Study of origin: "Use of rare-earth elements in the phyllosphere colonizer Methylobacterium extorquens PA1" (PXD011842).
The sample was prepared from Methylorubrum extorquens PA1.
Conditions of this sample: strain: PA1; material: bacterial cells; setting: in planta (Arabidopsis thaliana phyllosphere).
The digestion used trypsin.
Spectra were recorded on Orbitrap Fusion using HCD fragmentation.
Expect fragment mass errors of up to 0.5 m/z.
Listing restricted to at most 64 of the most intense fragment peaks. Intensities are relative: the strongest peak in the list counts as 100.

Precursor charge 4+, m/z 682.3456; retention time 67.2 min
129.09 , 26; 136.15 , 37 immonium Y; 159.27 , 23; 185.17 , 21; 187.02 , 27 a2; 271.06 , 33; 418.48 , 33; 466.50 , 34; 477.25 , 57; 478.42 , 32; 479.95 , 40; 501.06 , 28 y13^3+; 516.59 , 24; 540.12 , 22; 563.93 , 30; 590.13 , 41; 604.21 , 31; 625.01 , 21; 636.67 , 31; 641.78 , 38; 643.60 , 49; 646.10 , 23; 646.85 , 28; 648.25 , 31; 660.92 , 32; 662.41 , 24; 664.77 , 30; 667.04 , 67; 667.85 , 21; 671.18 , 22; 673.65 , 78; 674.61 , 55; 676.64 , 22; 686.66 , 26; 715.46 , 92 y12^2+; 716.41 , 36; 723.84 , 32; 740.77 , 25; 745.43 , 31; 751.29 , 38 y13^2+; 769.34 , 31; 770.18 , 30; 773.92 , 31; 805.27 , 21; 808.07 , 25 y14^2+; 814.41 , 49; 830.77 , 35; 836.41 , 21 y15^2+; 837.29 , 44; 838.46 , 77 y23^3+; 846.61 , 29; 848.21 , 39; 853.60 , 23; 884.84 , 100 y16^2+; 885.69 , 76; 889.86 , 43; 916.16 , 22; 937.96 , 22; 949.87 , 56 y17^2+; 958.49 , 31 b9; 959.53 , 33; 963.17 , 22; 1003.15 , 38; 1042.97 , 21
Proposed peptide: DVAGHIHVEPGNAPFGFRPVYFSGR 90%
Mods: none
Theoretical neutral mass: 2725.3514 Da
Precursor mass error: +0.7 ppm
Bonds covered: 7 of 24
Source protein: DUF3604 domain-containing protein (KEC54_18385, A0AAX3WC66)
Residues: 750-774
Taxon: Methylorubrum extorquens
Order not shown by the fragments: D1-V2, A3-V8, P14-R25